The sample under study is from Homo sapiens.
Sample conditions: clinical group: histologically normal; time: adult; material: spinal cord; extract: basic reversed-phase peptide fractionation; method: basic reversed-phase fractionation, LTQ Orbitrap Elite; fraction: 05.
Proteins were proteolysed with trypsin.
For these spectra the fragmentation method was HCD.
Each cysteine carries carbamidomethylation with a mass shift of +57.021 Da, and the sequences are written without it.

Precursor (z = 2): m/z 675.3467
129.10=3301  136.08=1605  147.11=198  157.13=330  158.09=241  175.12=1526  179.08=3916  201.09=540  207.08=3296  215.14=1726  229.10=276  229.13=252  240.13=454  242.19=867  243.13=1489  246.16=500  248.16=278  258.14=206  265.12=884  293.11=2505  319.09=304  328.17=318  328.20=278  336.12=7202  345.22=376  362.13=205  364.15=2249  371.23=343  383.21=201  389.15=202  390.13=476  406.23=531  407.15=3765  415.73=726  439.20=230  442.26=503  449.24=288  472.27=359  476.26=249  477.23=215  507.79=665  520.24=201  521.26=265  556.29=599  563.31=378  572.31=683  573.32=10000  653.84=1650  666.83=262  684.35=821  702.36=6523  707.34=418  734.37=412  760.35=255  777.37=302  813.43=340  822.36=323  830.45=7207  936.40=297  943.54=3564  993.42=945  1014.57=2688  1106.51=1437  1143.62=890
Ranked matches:
- [Carbamyl]-YEALKEPMVAR (very high)
Mods: carbamylation on the N-terminus
Elemental formula: C59H96N16O18S
Monoisotopic mass: 1348.6809 Da
Protein: Spectrin alpha chain, non-erythrocytic 1 (SPTAN1, Q13813)
Protein's organism: Homo sapiens
Peak identities: 136.08 Imm-Y, 158.09 y1-NH3, 175.12 y1, 179.08 a1, 201.09 EA internal, 207.08 b1, 229.10 PM internal, 229.13 y2-NH3, 240.13 KE-H2O internal, 242.19 LK internal, 246.16 y2, 258.14 KE internal, 328.17 PMV internal, 328.20 y3-NH3, 336.12 b2, 345.22 y3, 371.23 LKE internal, 389.15 b3-H2O, 407.15 b3, 415.73 y7 2+, 442.26 EALK internal, 472.27 y8 2+, 476.26 y4, 507.79 y9 2+, 520.24 b4, 556.29 y5-NH3, 563.31 y10-H2O 2+, 572.31 y10 2+, 573.32 y5, 666.83 precursor-NH3 2+, 684.35 y6-H2O, 702.36 y6, 760.35 b6-NH3, 777.37 b6, 813.43 y7-NH3, 830.45 y7, 943.54 y8, 1014.57 y9, 1143.62 y10